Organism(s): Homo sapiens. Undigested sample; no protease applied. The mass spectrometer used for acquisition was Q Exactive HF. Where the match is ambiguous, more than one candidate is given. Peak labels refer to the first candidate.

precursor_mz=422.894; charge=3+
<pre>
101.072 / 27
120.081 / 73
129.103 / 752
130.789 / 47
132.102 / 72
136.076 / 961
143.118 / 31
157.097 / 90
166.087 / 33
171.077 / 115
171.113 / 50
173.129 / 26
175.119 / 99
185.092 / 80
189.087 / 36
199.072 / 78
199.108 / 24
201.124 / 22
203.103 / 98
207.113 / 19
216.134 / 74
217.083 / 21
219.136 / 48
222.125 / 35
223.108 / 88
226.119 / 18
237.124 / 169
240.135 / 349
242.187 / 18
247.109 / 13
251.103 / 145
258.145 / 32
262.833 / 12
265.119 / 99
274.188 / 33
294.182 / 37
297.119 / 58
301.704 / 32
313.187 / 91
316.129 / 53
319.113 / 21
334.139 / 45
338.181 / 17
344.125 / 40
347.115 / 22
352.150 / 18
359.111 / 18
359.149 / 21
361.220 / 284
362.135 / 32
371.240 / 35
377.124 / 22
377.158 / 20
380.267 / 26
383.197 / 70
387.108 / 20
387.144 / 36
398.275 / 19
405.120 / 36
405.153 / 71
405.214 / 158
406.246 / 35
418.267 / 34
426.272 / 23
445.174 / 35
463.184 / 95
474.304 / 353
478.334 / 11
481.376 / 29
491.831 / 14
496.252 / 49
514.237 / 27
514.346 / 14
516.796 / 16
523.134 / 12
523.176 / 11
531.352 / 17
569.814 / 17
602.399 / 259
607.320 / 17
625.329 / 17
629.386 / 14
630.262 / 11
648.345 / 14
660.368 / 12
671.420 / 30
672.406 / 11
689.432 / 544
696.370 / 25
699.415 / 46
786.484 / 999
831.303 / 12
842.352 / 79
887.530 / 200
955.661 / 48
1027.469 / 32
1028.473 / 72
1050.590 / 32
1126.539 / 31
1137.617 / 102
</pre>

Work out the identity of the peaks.
ion	m/z
imm(Y)	136.076
int(PS-28)	157.097
int(TP-28)	171.113
int(IS-28)	173.129
y1	175.119
int(PS)	185.092
a2	189.087
b2-18	199.072
int(TP)	199.108
int(IS)	201.124
int(SK)	216.134
b2	217.083
int(SY-28)	223.108
int(YT-28)	237.124
int(KI)	242.187
int(YT-18)	247.109
int(SY)	251.103
int(YT)	265.119
y2	274.188
y5^2	301.704
int(PSK)	313.187
a3	352.150
y3	361.220
b3-18	362.135
int(PSKI)	426.272
b4-18	463.184
y4	474.304
y9-18^2	516.796
y5	602.399
y6-18	671.420
y6-17	672.406
y6	689.432
y7	786.484
y8	887.530
y9	1050.590
y10	1137.617

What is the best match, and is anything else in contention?
ESYTPSKISVR (0.99)

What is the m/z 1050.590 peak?
The m/z 1050.590 peak is y9, meaning the last 9 residues (YTPSKISVR), charge 1+.

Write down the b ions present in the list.
b2.

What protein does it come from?
Anaphase-promoting complex subunit 10 (ANAPC10, Q9UM13), residues 87 to 97.